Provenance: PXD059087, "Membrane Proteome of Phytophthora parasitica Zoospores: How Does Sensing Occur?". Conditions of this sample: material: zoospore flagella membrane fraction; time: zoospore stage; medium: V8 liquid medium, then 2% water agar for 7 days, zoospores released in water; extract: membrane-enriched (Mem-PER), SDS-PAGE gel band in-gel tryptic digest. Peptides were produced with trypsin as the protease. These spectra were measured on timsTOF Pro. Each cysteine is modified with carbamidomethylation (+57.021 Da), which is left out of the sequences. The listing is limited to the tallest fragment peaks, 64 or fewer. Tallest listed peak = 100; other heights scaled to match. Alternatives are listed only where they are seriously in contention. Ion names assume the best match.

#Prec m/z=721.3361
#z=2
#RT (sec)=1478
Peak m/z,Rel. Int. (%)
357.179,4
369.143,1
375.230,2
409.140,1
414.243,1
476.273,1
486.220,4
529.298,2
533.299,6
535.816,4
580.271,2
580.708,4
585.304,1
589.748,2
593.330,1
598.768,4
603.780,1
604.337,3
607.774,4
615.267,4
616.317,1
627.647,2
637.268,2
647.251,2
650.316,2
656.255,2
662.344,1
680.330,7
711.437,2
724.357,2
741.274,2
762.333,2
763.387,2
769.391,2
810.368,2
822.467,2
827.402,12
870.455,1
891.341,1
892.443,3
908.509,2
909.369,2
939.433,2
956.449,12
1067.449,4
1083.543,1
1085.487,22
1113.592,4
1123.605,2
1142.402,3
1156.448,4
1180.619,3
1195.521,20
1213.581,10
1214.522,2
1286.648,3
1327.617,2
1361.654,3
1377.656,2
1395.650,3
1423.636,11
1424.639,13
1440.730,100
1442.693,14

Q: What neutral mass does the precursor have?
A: Computed: 1440.658 Da. Method: (m/z − 1.00728) × 2.

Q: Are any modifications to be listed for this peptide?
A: Yes. Modification entry: oxidation on M7.

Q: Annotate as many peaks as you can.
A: 375.230 y3 +EVK, 476.273 y4 +T, 533.299 y5 +G, 680.330 y6 +M(ox), 827.402 y7 +F, 956.449 y8 +E, 1085.487 y9 +E, 357.179 b3 +DLQ, 486.220 b4 +E, 615.267 b5 +E, 762.333 b6 +F, 909.369 b7 +M(ox), 1067.449 b9 +GT, 810.368 y7-NH3, 892.443 y8-CH4SO, 939.433 y8-NH3, 1195.521 y10-H2O, 598.768 y10-NH3++

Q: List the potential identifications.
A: DLQEEFM(ox)GTEVK
Estimated confidence: very strong, 99%

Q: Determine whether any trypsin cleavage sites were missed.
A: None present.

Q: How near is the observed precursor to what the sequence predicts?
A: Calculated m/z 721.3294 implies an error of +9.3 ppm.